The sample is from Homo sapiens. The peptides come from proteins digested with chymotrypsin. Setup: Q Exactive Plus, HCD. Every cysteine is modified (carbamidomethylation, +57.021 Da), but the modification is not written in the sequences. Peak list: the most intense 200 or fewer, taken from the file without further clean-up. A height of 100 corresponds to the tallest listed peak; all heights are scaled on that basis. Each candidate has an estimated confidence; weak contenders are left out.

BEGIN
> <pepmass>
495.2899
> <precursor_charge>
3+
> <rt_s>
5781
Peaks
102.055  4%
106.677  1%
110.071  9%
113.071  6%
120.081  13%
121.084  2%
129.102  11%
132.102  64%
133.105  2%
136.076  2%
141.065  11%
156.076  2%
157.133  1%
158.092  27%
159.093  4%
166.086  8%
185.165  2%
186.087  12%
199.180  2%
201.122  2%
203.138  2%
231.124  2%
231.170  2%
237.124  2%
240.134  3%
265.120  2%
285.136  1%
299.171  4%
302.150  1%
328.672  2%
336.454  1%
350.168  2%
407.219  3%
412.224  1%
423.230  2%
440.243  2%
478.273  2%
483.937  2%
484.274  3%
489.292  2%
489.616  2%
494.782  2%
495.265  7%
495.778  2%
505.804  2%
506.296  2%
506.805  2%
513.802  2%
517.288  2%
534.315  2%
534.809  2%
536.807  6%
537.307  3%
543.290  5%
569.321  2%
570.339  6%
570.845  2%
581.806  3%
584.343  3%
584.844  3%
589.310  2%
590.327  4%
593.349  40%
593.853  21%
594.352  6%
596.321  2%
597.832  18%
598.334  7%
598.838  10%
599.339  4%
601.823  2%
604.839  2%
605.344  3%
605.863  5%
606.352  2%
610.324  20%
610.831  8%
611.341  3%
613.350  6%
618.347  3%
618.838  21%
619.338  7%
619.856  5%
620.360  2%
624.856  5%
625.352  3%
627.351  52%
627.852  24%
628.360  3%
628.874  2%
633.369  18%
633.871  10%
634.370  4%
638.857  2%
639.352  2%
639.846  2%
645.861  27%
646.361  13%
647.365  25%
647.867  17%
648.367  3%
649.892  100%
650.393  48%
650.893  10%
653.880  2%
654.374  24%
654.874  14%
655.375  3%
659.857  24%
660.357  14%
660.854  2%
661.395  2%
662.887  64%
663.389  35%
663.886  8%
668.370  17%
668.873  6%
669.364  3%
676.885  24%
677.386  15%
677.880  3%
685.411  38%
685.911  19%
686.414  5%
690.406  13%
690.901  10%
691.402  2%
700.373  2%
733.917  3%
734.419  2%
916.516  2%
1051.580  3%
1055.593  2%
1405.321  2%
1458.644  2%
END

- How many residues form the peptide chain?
  The peptide is 13 residues long.

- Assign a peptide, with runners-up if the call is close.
  - NALIRITREEGVL | 99%

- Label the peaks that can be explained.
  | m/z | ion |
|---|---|
| 102.055 | E immonium |
| 132.102 | y1 |
| 133.105 | y1 13C |
| 158.092 | a2 |
| 159.093 | a2 13C |
| 186.087 | b2 |
| 231.170 | y2 |
| 299.171 | b3 |
| 489.292 | parent-H2O+++ |
| 489.616 | parent-NH3+++ |
| 534.315 | b9++ |
| 536.807 | y9++ |
| 537.307 | y9++ 13C |
| 584.343 | y10-H2O++ |
| 584.844 | y10-H2O++ 13C |
| 590.327 | b10-NH3++ |
| 593.349 | y10++ |
| 593.853 | y10++ 13C |
| 594.352 | y10++ 13C2 |
| 618.347 | b11-H2O++ |
| 618.838 | b11-NH3++ |
| 619.338 | b11-NH3++ 13C |
| 627.351 | b11++ |
| 627.852 | b11++ 13C |
| 628.360 | b11++ 13C2 |
| 649.892 | y11++ |
| 650.393 | y11++ 13C |
| 650.893 | y11++ 13C2 |
| 668.370 | b12-NH3++ |
| 668.873 | b12-NH3++ 13C |
| 676.885 | b12++ |
| 677.386 | b12++ 13C |
| 685.411 | y12++ |
| 685.911 | y12++ 13C |
| 686.414 | y12++ 13C2 |
| 916.516 | y8 |